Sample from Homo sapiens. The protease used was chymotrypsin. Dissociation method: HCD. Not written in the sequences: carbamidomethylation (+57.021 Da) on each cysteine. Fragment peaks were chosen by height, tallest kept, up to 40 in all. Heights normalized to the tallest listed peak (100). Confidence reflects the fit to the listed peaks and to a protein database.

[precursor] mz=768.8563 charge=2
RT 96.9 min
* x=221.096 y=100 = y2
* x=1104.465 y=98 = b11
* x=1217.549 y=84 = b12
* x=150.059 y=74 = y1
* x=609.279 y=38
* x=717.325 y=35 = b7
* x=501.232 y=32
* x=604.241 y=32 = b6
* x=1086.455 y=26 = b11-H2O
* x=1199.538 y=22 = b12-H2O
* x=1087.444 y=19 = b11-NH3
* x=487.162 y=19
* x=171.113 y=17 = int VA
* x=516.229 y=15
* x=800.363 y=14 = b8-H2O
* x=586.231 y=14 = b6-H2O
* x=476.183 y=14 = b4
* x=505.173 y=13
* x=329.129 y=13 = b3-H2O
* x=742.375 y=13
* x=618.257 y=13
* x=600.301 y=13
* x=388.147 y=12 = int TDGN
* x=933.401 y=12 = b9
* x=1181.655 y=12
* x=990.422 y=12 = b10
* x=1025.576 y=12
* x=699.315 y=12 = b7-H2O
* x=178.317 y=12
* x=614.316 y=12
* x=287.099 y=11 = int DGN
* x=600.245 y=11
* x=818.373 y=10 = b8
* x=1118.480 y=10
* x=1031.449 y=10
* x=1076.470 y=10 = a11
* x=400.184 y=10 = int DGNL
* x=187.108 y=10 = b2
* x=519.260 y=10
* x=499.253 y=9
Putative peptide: VSCEGALTDGNLVAM 99%
Modified residues: only the fixed ones; Cleavages seen: 11 of 14; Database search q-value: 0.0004; Neutral mass: 1535.698 Da; Cleavage: one end was not made by the enzyme